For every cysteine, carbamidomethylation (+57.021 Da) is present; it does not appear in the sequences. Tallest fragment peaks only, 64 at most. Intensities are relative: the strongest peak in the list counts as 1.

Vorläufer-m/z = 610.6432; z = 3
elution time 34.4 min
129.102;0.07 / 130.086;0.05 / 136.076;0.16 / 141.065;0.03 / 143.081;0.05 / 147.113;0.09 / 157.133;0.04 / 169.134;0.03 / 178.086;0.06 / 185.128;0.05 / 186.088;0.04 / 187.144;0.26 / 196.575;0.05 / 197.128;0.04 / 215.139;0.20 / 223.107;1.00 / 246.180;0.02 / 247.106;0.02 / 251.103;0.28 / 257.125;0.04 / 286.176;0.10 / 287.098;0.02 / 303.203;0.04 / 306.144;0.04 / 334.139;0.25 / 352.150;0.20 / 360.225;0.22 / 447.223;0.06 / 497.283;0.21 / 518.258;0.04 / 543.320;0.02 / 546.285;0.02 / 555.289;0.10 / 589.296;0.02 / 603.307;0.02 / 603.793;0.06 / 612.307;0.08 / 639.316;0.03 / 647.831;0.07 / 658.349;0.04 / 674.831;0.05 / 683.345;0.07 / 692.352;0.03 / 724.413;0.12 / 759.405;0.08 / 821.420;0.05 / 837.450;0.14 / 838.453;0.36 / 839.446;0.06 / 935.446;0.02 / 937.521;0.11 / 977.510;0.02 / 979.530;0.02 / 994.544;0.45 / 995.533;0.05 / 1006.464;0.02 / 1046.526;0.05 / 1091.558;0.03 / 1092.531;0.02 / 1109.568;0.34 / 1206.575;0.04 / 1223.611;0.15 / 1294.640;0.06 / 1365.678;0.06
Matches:
1) SYTLAANN(deam)GVNNLHGGVK (confidence 95%)
Modified residues: deamidation on N8
Error: +0.5 ppm
Cleavages seen: 15 of 17
Protein match: Aldose 1-epimerase (SMACR_06055, A0A8S8ZMC0)
Location: 67-84
Taxon: Sordaria macrospora
Neutral mass: 1828.908 Da
Residues the ladder does not order: S1-Y2, N12-L13
Annotation: [(147.11, "y1"), (246.18, "y2"), (303.20, "y3"), (360.23, "y4"), (497.28, "y5"), (724.41, "y7"), (838.45, "y8"), (937.52, "y9"), (994.54, "y10"), (1109.57, "y11"), (555.29, "y11++"), (1223.61, "y12"), (612.31, "y12++"), (1294.64, "y13"), (647.83, "y13++"), (1365.68, "y14"), (683.35, "y14++"), (251.10, "b2"), (352.15, "b3"), (129.10, "y1-H2O"), (130.09, "y1-NH3"), (286.18, "y3-NH3"), (821.42, "y8-NH3"), (977.51, "y10-NH3"), (1092.53, "y11-NH3"), (1206.58, "y12-NH3"), (603.79, "y12-NH3++"), (639.32, "y13-NH3++"), (674.83, "y14-NH3++"), (334.14, "b3-H2O"), (447.22, "b4-H2O"), (518.26, "b5-H2O"), (589.30, "b6-H2O"), (223.11, "a2"), (143.08, "int(AA)"), (157.13, "int(LA-CO)"), (185.13, "int(LA)"), (186.09, "int(AN)"), (187.14, "int(TL-CO)"), (197.13, "int(TL-H2O)"), (215.14, "int(TL)"), (257.13, "int(AAN)"), (287.10, "int(NN(deam)G)"), (136.08, "immonium Y")]

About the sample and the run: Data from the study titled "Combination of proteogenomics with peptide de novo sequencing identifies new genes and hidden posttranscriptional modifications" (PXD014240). Biological source: Sordaria macrospora. Proteolytic enzyme: trypsin.